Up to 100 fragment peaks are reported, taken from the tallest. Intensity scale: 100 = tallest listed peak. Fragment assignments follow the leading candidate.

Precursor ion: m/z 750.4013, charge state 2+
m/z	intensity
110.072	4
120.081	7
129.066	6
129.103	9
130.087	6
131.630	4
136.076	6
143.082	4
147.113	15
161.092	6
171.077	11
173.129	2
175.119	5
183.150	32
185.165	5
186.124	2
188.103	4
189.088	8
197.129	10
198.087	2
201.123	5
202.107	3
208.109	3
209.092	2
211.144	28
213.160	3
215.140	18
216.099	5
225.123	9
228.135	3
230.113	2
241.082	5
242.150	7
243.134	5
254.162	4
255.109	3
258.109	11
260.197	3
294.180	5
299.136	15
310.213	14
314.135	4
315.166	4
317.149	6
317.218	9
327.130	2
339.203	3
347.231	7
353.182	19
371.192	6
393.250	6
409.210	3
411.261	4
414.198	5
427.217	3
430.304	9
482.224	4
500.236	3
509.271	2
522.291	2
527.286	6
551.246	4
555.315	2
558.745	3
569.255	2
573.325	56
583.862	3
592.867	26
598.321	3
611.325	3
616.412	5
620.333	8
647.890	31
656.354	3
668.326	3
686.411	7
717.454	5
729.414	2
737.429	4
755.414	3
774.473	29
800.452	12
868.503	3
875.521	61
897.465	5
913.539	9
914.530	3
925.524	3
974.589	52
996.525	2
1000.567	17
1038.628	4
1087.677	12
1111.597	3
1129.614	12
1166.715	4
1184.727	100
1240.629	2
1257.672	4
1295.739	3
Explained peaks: {"y(1) +K": 147.113, "y(2) +I": 260.197, "y(3) +S": 347.231, "y(5) +PE": 573.325, "y(6) +I": 686.411, "y(7) +N": 800.452, "y(8) +L": 913.539, "y(9) +S": 1000.567, "y(10) +E": 1129.614, "y(11) +Q": 1257.672, "b(2) +EL": 243.134, "b(3) +Q": 371.192, "b(4) +E": 500.236, "y(1)-H2O": 129.103, "y(1)-NH3": 130.087, "y(5)-H2O": 555.315, "y(10)-H2O": 1111.597, "y(11)-H2O²⁺": 620.333, "b(2)-H2O": 225.123, "b(3)-H2O": 353.182, "b(4)-H2O": 482.224, "b(5)-H2O": 569.255, "a(2)": 215.140, "internal-PES": 314.135, "internal-SLN": 315.166, "internal-IPES": 427.217}
First choice: ELQESLNIPESIK, near certain, 99%
PTMs: none
Molecular formula: C65H110N16O24
Calculated mass: 1498.7879 Da
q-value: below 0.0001
From protein: Long chain acyl-CoA synthetase (LACS, D7FZ64)
Species: Ectocarpus siliculosus
Observed mass: 1498.788 Da

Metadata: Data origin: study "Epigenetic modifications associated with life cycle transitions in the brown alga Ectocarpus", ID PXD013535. Organism: Ectocarpus siliculosus. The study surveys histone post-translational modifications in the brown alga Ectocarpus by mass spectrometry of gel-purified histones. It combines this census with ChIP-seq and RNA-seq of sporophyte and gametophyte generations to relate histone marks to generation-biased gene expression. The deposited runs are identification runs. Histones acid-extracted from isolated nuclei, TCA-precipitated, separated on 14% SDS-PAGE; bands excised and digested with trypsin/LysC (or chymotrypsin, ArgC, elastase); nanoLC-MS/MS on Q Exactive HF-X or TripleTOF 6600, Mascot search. Sample details: strain: Ec32; material: histones from isolated nuclei; extract: acid-extracted histones, SDS-PAGE gel band, protease digest. Digestion: trypsin. For these measurements the instrument was Q Exactive HF-X and fragmentation was done by HCD.